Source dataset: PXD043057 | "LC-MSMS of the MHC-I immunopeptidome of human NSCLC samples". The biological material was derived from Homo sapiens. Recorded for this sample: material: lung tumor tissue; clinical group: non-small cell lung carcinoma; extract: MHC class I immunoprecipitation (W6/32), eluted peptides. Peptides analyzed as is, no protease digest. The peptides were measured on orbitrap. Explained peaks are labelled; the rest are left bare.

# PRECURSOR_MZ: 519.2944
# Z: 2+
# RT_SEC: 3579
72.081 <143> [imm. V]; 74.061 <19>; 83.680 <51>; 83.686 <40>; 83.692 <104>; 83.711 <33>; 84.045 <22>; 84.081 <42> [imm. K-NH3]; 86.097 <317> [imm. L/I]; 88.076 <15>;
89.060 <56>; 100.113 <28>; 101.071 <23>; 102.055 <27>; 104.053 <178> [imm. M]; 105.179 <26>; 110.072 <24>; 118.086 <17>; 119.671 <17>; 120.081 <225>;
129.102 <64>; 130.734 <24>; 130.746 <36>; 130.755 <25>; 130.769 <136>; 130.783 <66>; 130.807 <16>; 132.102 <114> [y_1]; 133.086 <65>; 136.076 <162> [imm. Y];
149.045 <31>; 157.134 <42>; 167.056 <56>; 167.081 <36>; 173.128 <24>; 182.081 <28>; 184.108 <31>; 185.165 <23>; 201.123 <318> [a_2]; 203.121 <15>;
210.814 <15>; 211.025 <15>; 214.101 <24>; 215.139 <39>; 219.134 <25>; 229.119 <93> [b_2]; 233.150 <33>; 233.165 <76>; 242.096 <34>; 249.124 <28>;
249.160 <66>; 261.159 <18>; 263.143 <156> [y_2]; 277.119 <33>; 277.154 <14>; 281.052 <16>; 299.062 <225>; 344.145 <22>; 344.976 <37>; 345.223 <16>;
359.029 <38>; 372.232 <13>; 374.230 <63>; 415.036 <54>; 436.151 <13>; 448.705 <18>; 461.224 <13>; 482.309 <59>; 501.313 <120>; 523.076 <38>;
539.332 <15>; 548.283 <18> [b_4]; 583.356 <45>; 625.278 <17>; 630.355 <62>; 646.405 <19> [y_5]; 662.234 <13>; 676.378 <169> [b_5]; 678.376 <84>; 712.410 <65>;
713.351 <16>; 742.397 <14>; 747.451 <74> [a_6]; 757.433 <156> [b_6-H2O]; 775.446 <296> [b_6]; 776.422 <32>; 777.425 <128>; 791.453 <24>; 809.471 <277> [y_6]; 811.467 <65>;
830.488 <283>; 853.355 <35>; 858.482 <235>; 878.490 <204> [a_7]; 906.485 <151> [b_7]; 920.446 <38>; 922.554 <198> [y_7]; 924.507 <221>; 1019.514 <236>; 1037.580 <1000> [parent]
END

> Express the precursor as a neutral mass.
The neutral mass is 1036.574 Da, from (m/z − 1.00728) × 2.

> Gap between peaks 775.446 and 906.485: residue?
The two peaks differ by 131.039; this matches methionine (M), residue mass 131.040.

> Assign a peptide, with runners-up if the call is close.
DLYRKVML (0.99)
Another precursor seems to contribute: VEDITPPRL, charge 2, m/z 520.29; its peaks: b_3 344.145, y_4 482.309, y_5 583.356, y_7 811.467